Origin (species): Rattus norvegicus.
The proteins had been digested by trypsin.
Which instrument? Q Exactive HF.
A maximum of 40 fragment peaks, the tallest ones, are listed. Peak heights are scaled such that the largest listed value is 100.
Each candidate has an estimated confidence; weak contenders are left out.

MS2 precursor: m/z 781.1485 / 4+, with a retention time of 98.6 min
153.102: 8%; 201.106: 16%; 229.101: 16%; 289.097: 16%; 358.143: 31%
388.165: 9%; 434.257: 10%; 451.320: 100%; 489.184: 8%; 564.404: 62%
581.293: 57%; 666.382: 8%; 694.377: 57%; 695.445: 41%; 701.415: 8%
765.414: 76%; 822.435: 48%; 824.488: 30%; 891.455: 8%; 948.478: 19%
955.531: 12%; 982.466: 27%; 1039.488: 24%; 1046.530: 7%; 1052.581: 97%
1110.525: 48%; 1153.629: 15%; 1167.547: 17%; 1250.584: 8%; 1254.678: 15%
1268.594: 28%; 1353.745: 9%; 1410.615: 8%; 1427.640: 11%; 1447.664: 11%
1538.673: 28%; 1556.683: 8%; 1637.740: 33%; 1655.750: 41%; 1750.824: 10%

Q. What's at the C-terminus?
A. Lysine, K.

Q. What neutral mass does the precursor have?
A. Using (m/z − 1.00728) × 4, the mass is 3120.565 Da.

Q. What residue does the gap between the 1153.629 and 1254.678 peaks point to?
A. The separation is 101.049, consistent with threonine (T) at residue mass 101.048.

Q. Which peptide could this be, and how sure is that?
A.
- (+304.21)-EM(+15.99)LAGC(+57.02)GAGTC(+57.02)QVIVTTPMEMLK(+304.21) | near certain

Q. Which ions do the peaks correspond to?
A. {"y1": 451.320, "y2": 564.404, "y3": 695.445, "y4": 824.488, "y5": 955.531, "y6": 1052.581, "y7": 1153.629, "y8": 1254.678, "y9": 1353.745, "b1": 434.257, "b2": 581.293, "b3": 694.377, "b4": 765.414, "b5": 822.435, "b6": 982.466, "b7": 1039.488, "b8": 1110.525, "b9": 1167.547, "b10": 1268.594, "b12": 1556.683, "b13": 1655.750, "b4-CH4SO": 701.415, "b8-CH4SO": 1046.530, "b10-H2O": 1250.584, "b11-H2O": 1410.615, "b12-H2O": 1538.673, "b13-H2O": 1637.740, "b14-H2O": 1750.824, "a3": 666.382, "int. PM-CO": 201.106, "int. PM": 229.101, "int. C(+57.02)Q": 289.097, "int. PME": 358.143, "int. C(+57.02)QV": 388.165, "int. PMEM": 489.184}